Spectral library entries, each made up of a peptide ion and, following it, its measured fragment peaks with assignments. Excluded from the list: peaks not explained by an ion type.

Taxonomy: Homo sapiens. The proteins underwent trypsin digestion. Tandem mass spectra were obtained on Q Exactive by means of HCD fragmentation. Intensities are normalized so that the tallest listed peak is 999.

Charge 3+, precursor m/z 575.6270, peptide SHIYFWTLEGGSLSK
120.081;999 (imm F)
129.102;428 (y1-H2O)
130.086;126 (y1-NH3)
136.076;411 (imm Y)
147.113;210 (y1)
159.092;355 (imm W)
202.083;35 (int. GGS)
216.136;56 (y2-H2O)
225.098;324 (b2)
234.145;212 (y2)
258.145;36 (int. GSL)
338.182;309 (b3)
347.228;55 (y3)
491.282;48 (y5)
501.245;138 (b4)
548.304;261 (y6)
620.320;57 (a5)
648.312;132 (b5)
659.333;112 (y7-H2O)
677.348;312 (y7)
790.433;158 (y8)
891.480;58 (y9)
917.424;62 (b7-H2O)
Estimated probability: 99%